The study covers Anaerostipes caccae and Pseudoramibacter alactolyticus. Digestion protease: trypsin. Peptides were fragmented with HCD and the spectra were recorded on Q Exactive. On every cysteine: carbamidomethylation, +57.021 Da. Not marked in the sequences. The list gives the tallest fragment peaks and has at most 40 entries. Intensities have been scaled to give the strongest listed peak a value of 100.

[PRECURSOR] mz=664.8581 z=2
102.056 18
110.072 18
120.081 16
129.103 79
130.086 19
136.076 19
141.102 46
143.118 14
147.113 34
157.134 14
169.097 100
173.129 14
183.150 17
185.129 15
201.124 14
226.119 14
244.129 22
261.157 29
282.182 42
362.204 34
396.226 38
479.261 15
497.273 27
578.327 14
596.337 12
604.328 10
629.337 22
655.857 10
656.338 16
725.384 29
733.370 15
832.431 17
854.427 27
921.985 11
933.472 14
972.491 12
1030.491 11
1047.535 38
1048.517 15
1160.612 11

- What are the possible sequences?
  - [Acetyl]-ININEVIETNK [very likely, 95%]

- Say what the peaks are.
  147.113 is y1 +K; 261.157 is y2 +N; 362.204 is y3 +T; 604.328 is y5 +IE; 497.273 is b4; 725.384 is b6 +EV; 129.103 is y1-H2O; 130.086 is y1-NH3; 244.129 is y2-NH3; 479.261 is b4-H2O; 655.857 is prec-H2O++; 656.338 is prec-NH3++; 102.056 is immonium E

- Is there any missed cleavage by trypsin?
  Missed cleavages: none.

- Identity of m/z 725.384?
  m/z 725.384, ion b6, the first 6 residues (ININEV), charge 1+.